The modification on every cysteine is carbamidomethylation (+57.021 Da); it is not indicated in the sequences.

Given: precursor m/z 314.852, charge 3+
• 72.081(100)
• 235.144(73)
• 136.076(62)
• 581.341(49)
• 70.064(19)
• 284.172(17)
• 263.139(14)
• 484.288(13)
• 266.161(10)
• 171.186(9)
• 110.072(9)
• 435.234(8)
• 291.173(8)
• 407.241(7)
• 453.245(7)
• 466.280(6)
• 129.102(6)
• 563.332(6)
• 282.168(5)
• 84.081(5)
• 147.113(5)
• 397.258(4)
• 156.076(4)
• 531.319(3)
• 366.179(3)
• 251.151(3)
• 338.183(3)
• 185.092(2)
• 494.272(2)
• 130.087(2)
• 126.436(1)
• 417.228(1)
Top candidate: VYVPSIHK
P(correct): 99%
PTMs: none | Monoisotopic mass: 941.5335 Da | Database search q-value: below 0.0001 | Measured neutral mass: 941.534 Da | Residues the ladder does not order: V1-Y2
Peak identities:
| m/z | ion |
|---|---|
| 72.081 | immonium V |
| 235.144 | a2 |
| 136.076 | immonium Y |
| 581.341 | y5 |
| 70.064 | immonium P |
| 284.172 | y2 |
| 263.139 | b2 |
| 484.288 | y4 |
| 266.161 | y2-H2O |
| 110.072 | immonium H |
| 435.234 | int PSIH |
| 291.173 | y5++ |
| 466.280 | y4-H2O |
| 129.102 | y1-H2O |
| 563.332 | y5-H2O |
| 282.168 | y5-H2O++ |
| 84.081 | immonium K-NH3 |
| 147.113 | y1 |
| 397.258 | y3 |
| 251.151 | int IH |
| 338.183 | int SIH |
| 185.092 | int PS |
| 130.087 | y1-NH3 |

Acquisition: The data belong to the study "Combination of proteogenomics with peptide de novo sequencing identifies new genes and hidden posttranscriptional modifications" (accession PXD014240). The sample under study is from Sordaria macrospora. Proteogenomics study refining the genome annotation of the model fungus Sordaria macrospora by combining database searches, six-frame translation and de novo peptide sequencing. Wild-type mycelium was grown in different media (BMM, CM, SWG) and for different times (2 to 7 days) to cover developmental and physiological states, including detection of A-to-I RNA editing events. Sample conditions: strain: R19027 (wild type); genotype: wild type; genome: PRJNA391581; material: mycelium; time: 7 days; medium: BMM liquid medium; method: trypsin digestion, pH 8. Digestion enzyme: trypsin.